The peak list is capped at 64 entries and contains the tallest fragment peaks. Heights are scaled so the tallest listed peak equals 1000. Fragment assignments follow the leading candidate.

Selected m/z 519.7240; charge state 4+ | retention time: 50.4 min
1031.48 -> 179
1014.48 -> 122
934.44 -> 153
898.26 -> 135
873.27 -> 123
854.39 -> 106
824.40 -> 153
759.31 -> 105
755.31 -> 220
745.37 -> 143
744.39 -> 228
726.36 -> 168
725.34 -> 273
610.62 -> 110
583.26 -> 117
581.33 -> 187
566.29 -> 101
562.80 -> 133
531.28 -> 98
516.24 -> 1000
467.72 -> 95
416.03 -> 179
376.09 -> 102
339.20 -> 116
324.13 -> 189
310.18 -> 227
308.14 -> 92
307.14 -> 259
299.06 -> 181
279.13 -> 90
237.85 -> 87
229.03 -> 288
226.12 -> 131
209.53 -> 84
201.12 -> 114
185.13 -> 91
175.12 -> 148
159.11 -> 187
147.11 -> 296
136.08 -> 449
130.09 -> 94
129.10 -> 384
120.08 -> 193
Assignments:
  120.08 immonium F
  129.10 y1-H2O
  130.09 y1-NH3
  147.11 y1
  307.14 y2
  467.72 y7^2
  516.24 y8^2
  725.34 internal PC[Carbamidomethyl]VRPD
  934.44 y7
  1031.48 y8
Rank 1: NDC[Carbamidomethyl]HFEELPC[Carbamidomethyl]VRPDC[Carbamidomethyl]K - 0.90
Modifications: carbamidomethylation on C3, carbamidomethylation on C10 and carbamidomethylation on C15; Monoisotopic mass: 2074.8659 Da; Precursor error: +0.5 ppm; Share of listed intensity explained: 37%; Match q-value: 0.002; Source protein: TNF receptor-associated factor 3 (TRAF3, Q13114); Protein positions: 139-154; Organism: Homo sapiens; Order not shown by the fragments: N1-L8, C10-D14

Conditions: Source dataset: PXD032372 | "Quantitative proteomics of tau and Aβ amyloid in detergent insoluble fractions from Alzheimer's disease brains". Biological source: Homo sapiens. The sample: material: frontal cortex; clinical group: Alzheimer's disease. Digest: trypsin. Instrument: Orbitrap Eclipse (fragmentation by HCD).